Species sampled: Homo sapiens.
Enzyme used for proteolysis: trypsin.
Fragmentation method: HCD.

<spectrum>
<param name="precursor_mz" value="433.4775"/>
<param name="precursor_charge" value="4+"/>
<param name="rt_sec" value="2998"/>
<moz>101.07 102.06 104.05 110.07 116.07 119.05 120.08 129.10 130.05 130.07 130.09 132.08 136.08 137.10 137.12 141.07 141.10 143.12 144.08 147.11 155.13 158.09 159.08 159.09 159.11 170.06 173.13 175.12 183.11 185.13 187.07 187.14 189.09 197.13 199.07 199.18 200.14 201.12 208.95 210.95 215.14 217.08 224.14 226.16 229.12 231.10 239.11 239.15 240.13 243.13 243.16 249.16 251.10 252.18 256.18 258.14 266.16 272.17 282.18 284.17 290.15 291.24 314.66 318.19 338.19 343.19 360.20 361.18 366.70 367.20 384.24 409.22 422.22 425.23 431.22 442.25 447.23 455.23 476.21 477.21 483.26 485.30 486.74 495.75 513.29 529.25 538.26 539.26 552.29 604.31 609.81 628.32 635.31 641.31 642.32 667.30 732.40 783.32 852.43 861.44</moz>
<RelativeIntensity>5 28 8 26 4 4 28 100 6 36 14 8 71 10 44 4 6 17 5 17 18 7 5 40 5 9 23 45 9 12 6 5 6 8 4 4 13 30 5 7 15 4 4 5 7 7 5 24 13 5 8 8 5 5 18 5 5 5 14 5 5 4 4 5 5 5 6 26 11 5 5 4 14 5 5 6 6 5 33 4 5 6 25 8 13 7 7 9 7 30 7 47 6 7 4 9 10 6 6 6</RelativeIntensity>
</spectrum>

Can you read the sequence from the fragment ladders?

The precursor sits at m/z 433.4775 with charge 4+, so the neutral mass is 1729.881 Da.

y ions read from the C-terminal end; the starting point is water plus a proton (19.018):
y1 175.12: +156.10 = R
y2 290.15: +115.03 = D
y3 361.18: +71.03 = A
y4 476.21: +115.03 = D
y5 604.31: +128.10 = K
y6 732.40: +128.09 = K
y7 861.44: +129.04 = E
Gap from the last y ion to MH+: 869.45 = a gap that this step does not resolve

Beginning at a proton (1.007), read the b ions from the N-terminus:
b2 256.18: +255.17 = a gap consistent with R + V
b3 442.25: +186.07 = W
b4 513.29: +71.04 = A
b5 628.32: +115.03 = D

Across the two ladders, b 628.32 to the complement of y 861.44: 242.14 = a gap consistent with E + L/I, or K + N

Combined: [255.17]WAD[242.14]EKKDADR. These steps give only the mass of each gap.

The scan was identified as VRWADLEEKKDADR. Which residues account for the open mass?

The gap of 255.17 is VR, calculated 255.170.
The gap of 242.14 is LE, calculated 242.127.
Its calculated mass is 1729.875 Da, and the precursor gives 1729.881.

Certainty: 99%
Ions assigned: y_1 175.12 | y_2 290.15 | y_3 361.18 | y_4 476.21 | y_5 604.31 | y_6 732.40 | y_6(2+) 366.70 | y_7 861.44 | y_7(2+) 431.22 | y_8(2+) 495.75 | y_9(2+) 552.29 | y_10(2+) 609.81 | b_2 256.18 | b_3 442.25 | b_4 513.29 | b_5 628.32 | b_5(2+) 314.66 | y_1-NH3 158.09 | y_7-H2O(2+) 422.22 | y_8-H2O(2+) 486.74 | b_2-NH3 239.15 | b_2-NH3(2+) 120.08 | b_3-NH3 425.23 | b_7-H2O 852.43 | E immonium 102.06 | W immonium 159.09